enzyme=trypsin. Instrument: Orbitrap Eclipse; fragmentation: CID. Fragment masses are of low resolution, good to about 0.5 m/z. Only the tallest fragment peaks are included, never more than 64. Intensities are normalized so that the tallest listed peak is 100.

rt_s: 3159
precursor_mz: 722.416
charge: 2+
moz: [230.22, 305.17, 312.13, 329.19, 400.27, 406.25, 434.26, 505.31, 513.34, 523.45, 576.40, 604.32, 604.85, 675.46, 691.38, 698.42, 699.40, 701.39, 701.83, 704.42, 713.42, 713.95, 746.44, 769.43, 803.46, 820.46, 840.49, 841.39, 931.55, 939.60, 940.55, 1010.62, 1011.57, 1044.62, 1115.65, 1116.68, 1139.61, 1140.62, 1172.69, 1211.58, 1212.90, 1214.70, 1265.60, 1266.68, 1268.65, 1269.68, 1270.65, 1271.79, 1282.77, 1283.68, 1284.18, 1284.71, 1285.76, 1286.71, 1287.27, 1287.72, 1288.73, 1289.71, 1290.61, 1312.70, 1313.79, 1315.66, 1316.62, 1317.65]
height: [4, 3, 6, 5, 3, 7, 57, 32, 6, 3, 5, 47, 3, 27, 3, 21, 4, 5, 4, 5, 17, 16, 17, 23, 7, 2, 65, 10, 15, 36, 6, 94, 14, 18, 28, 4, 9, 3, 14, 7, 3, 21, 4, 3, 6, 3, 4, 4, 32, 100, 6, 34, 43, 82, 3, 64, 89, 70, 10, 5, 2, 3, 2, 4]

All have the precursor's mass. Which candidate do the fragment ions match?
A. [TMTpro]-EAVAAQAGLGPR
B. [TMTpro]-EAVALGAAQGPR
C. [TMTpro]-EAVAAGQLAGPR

[TMTpro]-EAVAAGQLAGPR, choice C.

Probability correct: 99%
Ion assignments:
ion	m/z
y3-NH3	312.13
y3	329.19
y4	400.27
a1	406.25
b1	434.26
b2	505.31
y5	513.34
a3	576.40
b3	604.32
b4	675.46
y7	698.42
y7+i	699.40
parent-H2O^2	713.42
b5	746.44
y8	769.43
b6	803.46
y9	840.49
y9+i	841.39
b7	931.55
y10	939.60
y10+i	940.55
y11	1010.62
y11+i	1011.57
b8	1044.62
b9	1115.65
b9+i	1116.68
b10	1172.69
b11	1269.68